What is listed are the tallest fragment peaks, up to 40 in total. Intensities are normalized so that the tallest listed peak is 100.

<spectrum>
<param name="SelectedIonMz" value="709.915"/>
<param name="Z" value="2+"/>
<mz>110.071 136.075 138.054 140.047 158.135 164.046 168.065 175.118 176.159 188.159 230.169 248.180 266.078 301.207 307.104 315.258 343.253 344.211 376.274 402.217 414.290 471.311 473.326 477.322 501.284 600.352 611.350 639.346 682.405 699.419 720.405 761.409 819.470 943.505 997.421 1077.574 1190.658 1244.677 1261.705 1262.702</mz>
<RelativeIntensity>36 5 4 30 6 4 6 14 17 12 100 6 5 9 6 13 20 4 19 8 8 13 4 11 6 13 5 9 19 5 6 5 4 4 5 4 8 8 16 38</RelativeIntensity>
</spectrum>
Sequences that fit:
  [TMT6plex]-LQEVNETK[TMT6plex] | confident, 99%
Monoisotopic mass: 1417.8182 Da
Intensity explained: 40%
Bonds covered: 6 of 7
From protein: Rho GTPase-activating protein 26 (NEMVEDRAFT_v1g201260, A7RS04)
Taxon: Nematostella vectensis
Fragment assignments:
* 230.17 = whole tag
* 315.26 = a_1
* 343.25 = b_1
* 376.27 = y_1
* 471.31 = b_2
* 477.32 = y_2
* 600.35 = b_3
* 699.42 = b_4
* 720.41 = y_4
* 819.47 = y_5

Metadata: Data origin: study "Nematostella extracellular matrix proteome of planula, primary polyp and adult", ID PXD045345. The biological material was derived from Nematostella vectensis. Recorded for this sample: material: decellularized mesoglea (extracellular matrix). Enzyme used for proteolysis: trypsin. Spectra were acquired on Q Exactive.